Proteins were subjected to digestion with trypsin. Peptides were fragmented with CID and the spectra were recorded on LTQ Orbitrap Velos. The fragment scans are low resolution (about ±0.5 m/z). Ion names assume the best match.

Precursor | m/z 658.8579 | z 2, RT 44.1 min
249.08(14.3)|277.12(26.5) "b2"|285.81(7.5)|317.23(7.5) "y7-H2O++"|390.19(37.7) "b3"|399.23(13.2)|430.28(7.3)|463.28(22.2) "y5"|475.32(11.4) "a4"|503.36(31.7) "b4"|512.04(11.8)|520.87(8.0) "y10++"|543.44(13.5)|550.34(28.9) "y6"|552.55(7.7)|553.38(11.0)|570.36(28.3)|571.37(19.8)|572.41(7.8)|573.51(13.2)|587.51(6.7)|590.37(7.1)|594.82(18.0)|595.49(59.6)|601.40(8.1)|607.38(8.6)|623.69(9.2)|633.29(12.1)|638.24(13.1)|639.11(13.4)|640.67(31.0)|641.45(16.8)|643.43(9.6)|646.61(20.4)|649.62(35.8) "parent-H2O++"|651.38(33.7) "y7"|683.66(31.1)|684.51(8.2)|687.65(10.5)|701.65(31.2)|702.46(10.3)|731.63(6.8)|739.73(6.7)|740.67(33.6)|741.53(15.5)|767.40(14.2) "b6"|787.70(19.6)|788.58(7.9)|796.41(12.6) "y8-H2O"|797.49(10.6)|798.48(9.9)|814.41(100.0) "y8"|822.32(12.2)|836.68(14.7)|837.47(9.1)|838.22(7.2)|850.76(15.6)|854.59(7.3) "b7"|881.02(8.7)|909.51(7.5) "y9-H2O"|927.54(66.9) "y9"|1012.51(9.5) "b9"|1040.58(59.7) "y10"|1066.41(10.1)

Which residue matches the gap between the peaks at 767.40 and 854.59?
Difference 87.19, in line with serine (S) (residue mass 87.03).

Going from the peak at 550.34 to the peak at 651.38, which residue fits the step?
The gap is 101.04, which matches threonine (T), residue mass 101.05.

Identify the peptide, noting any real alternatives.
  LYILYTSGTTGK | 99%

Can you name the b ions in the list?
b2, b3, b4, b6, b7 and b9.